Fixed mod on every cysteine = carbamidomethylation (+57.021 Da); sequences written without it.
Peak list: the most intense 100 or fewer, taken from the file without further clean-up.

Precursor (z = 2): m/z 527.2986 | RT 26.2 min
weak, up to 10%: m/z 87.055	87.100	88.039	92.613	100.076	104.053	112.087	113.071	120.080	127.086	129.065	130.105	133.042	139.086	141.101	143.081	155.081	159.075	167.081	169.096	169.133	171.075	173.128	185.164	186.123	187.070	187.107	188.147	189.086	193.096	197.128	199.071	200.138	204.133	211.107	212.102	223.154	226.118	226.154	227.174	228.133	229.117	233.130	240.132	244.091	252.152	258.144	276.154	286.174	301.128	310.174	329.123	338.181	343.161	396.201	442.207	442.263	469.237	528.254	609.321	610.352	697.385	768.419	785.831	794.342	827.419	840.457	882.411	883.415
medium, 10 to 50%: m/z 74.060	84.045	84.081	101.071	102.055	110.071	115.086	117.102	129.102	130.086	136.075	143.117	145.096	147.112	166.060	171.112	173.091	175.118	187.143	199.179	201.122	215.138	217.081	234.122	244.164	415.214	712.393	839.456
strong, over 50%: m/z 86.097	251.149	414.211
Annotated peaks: y1 +K at 147.112, y2 +P at 244.164, y4 +PT at 442.263, y6 +PA at 610.352, y7 +S at 697.385, y8 +A at 768.419, y9 +A at 839.456, b2 +TL at 215.138, b3 +A at 286.174, y1-H2O at 129.102, y1-NH3 at 130.086, y2-H2O at 226.154, b2-H2O at 197.128, a1 at 74.060, a2 at 187.143, immonium K-NH3 at 84.081, immonium L/I at 86.097, immonium L/I iso1 at 87.100, y1-H2O iso1 at 130.105, a2 iso1 at 188.147, y9 iso1 at 840.457
Top candidate: TLAASPAPTPK
Reliability: 99%
Theoretical neutral mass: 1052.5866 Da | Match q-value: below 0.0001 | Measured neutral mass: 1052.583 Da

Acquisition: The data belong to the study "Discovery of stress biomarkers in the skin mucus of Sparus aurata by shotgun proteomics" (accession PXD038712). Origin (species): Sparus aurata. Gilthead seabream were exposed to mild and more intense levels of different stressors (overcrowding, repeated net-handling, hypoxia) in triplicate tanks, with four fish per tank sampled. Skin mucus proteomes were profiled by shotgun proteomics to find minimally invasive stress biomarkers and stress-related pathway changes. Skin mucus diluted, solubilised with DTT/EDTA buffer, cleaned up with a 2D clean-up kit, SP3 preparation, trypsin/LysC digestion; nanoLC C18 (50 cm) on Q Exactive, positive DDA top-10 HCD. Experimental condition: material: skin mucus; treatment: repeated net-handling. Protein digestion was performed with trypsin. Recorded on Q Exactive.